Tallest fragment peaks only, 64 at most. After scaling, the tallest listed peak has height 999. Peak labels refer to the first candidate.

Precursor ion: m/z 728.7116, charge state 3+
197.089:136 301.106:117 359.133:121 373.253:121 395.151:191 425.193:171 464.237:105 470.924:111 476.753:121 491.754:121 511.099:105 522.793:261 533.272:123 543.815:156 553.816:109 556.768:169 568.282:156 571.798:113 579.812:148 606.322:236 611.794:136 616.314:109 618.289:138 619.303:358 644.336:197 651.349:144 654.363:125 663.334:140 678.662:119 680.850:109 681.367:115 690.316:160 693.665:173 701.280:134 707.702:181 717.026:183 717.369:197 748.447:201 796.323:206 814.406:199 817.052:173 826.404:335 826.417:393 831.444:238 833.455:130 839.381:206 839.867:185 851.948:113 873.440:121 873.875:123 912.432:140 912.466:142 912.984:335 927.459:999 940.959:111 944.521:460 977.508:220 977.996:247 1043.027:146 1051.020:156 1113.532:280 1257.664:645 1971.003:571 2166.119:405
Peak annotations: y5 606.32, y7 +GY 826.42, y8 +T 927.46, y8^2+ 464.24, y10^2+ +NA 556.77, y16^2+ 912.47, y17 +F 1971.00, y18^2+ +N 1043.03, b7 831.44, b8 +L 944.52, b11 +QNA 1257.66, y11-18^2+ 611.79, y17-17^2+ 977.51, b2-17 197.09, b7-17 814.41
Interpretation: VNFDKLNLQNATGYLTMNK (prob. 99%)
Formula: C96H154N26O30S | Calculated mass: 2183.1045 Da | Bonds covered: 9 of 18 | Neutral mass: 2183.113 Da | Residues the ladder does not order: D4-N7, N10-A11, G13-Y14, L15-K19

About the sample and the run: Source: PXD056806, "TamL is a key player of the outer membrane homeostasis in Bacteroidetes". Material from Flavobacterium johnsoniae was analysed. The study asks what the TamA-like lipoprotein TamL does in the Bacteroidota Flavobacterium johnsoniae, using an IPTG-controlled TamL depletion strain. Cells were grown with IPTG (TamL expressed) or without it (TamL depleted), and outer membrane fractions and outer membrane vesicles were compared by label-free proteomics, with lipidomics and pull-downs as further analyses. Sample details: medium: CYE medium. Proteolytic enzyme: trypsin. The peptides were measured on timsTOF Pro.